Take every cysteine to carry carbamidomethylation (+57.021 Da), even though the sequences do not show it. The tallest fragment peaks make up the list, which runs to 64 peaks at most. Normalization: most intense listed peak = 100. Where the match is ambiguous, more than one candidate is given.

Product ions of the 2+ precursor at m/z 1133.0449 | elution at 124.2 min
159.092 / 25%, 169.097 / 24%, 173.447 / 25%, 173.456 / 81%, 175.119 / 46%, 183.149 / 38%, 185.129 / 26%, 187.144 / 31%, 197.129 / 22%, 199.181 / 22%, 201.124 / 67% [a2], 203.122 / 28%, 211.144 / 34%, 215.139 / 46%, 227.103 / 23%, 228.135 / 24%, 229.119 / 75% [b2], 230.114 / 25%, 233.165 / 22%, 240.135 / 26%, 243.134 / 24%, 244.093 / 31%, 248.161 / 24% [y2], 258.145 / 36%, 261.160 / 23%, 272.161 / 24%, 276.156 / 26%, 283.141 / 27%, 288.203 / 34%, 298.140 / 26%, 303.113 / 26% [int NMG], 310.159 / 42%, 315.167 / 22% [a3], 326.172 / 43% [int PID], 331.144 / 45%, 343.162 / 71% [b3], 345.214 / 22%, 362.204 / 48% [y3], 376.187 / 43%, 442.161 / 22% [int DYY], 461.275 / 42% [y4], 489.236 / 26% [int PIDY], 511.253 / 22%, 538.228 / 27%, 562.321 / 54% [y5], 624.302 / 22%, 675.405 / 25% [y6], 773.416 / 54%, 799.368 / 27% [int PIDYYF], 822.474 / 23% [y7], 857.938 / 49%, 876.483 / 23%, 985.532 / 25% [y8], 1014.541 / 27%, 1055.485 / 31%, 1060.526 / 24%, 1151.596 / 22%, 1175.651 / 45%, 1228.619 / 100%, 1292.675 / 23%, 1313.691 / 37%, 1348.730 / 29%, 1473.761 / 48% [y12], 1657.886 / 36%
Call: VENMGNFPIDYYFLTVNTK
Estimated probability: 99%
Mods: none | Calculated mass: 2264.0824 Da | Intensity explained: 30% | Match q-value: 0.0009 | From protein: ABC transporter, substrate-binding protein, family 5 (HMPREF0397_0924, D5RCI9) | Residues: 517-535 | Organism: Fusobacterium nucleatum | Measured neutral mass: 2264.075 Da | Order not shown by the fragments: V1-E2, M4-F7, P8-Y11, T18-K19

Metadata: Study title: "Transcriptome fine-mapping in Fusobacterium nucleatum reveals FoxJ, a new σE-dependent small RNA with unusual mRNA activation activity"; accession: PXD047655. The sample material stems from Fusobacterium nucleatum subsp. nucleatum ATCC 23726. Sample details: strain: ATCC 23726; material: cells; genome: NZ_CP028109.1. Protein cleavage by trypsin. The instrument was Orbitrap Fusion, and the fragmentation method was HCD.